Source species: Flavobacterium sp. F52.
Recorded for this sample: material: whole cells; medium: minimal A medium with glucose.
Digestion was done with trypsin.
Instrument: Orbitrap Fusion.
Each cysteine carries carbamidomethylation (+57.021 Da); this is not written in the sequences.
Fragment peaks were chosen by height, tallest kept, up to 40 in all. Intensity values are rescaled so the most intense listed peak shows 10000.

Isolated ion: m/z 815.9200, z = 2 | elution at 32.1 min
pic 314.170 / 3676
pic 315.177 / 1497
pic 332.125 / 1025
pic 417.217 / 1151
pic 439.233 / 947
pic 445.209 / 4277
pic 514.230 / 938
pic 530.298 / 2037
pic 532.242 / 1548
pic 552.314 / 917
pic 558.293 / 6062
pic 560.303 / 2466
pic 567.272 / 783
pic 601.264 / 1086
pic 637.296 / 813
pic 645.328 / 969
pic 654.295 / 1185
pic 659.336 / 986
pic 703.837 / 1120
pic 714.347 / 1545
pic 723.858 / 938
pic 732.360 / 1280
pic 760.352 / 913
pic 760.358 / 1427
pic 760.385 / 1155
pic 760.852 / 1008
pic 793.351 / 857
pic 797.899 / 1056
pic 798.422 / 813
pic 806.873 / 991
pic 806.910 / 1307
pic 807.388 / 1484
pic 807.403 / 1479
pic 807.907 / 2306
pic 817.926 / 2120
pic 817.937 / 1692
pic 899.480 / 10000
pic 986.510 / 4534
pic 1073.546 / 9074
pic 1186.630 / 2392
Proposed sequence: IAEMLSSPEINAEVK, very strong
Mods: none | Bond coverage: 7 of 14 | Observed mass: 1629.825 Da
Fragment annotation: 314.170 [b3] | 332.125 [internal AEM] | 417.217 [a4] | 445.209 [b4] | 530.298 [a5] | 558.293 [b5] | 560.303 [y5] | 645.328 [b6] | 659.336 [y12^2] | 714.347 [b7-H2O] | 723.858 [y13^2] | 732.360 [b7] | 806.910 [parent-H2O^2] | 807.403 [parent-NH3^2] | 807.907 [parent-NH3^2 iso1] | 899.480 [y8] | 986.510 [y9] | 1073.546 [y10] | 1186.630 [y11]